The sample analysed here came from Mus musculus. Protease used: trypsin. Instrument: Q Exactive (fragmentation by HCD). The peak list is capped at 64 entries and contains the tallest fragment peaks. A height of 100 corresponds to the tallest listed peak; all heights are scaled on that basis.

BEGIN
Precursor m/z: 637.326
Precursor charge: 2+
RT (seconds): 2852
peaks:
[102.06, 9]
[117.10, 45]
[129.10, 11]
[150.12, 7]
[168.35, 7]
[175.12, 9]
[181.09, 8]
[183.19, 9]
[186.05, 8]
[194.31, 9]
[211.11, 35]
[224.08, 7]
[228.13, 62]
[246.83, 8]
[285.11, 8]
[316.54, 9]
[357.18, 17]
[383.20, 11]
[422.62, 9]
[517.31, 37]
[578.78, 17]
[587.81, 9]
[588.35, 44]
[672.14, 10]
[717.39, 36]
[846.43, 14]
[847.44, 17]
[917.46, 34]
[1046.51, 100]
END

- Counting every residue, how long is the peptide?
  The peptide is 12 residues long.

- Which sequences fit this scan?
  VQEAEEAGTALR
Chance of being right: 0.99
Not ruled out: nothing close

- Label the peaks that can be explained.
  102.06 is imm E | 175.12 is y1 | 211.11 is b2-NH3 | 228.13 is b2 | 357.18 is b3 | 517.31 is y5 | 578.78 is y11-H2O 2+ | 588.35 is y6 | 717.39 is y7 | 846.43 is y8 | 1046.51 is y10

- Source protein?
  Arf-GAP with coiled-coil, ANK repeat and PH domain-containing protein 1 (Acap1, Q8K2H4), residues 149 to 160.

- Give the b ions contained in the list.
  b2 and b3.

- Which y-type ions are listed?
  y1, y5, y6, y7, y8 and y10.